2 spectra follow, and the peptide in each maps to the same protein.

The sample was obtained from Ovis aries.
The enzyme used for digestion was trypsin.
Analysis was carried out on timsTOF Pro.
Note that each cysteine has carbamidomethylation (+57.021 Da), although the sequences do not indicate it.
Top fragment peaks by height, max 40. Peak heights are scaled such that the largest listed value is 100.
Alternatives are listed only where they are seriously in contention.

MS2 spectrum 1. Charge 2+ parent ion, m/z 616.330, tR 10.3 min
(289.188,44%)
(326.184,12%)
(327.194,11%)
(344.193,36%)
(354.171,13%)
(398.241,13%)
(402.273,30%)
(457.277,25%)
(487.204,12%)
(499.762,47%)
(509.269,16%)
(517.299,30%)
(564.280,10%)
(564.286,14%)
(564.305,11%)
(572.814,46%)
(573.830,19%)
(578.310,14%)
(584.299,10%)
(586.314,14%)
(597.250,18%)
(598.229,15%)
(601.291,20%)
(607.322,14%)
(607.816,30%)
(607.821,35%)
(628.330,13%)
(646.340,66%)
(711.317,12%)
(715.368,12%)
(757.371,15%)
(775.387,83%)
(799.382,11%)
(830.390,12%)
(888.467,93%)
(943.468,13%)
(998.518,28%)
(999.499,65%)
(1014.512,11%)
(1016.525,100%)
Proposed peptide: SKQLEEDIAAK - 0.99
Fragment annotation: 289.19 is y3 +AAK | 402.27 is y4 +I | 517.30 is y5 +D | 646.34 is y6 +E | 775.39 is y7 +E | 888.47 is y8 +L | 1016.53 is y9 +Q | 572.81 is y10²⁺ +K | 344.19 is b3 +SKQ | 457.28 is b4 +L | 586.31 is b5 +E | 715.37 is b6 +E | 830.39 is b7 +D | 943.47 is b8 +I | 1014.51 is b9 +A | 628.33 is y6-H2O | 757.37 is y7-H2O | 998.52 is y9-H2O | 999.50 is y9-NH3 | 499.76 is y9-H2O²⁺ | 564.31 is y10-NH3²⁺ | 326.18 is b3-H2O | 607.32 is parent-H2O²⁺ | 607.82 is parent-NH3²⁺ | 487.20 is int. LEED

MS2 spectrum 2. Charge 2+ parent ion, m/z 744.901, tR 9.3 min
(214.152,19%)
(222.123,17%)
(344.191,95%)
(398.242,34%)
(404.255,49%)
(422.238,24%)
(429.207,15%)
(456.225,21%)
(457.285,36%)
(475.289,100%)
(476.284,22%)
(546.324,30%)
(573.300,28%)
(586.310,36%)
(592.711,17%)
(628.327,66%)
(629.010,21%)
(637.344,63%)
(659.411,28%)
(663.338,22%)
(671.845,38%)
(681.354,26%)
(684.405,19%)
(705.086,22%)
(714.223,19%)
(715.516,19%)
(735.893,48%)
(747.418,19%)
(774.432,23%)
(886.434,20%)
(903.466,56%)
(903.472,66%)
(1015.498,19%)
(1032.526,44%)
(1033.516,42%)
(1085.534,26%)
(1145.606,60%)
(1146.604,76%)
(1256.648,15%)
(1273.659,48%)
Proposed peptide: SKQLEEDIAAKEK - 0.99
Fragment annotation: 404.26 is y3 +KEK | 475.29 is y4 +A | 546.32 is y5 +A | 659.41 is y6 +I | 774.43 is y7 +D | 903.47 is y8 +E | 1032.53 is y9 +E | 1145.61 is y10 +L | 573.30 is y10²⁺ | 1273.66 is y11 +Q | 637.34 is y11²⁺ | 344.19 is b3 +SKQ | 457.29 is b4 +L | 586.31 is b5 +E | 1085.53 is b10 | 671.85 is b12²⁺ +KE | 886.43 is y8-NH3 | 1015.50 is y9-NH3 | 1256.65 is y11-NH3 | 628.33 is y11-H2O²⁺ | 663.34 is b12-NH3²⁺ | 735.89 is parent-H2O²⁺ | 1146.60 is y10 13C

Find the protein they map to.
Tropomyosin 1 (TPM1, A0AC11BAQ7).

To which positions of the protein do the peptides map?
SKQLEEDIAAK (36-46), SKQLEEDIAAKEK (36-48).

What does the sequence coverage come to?
13 of 326 residues (4%).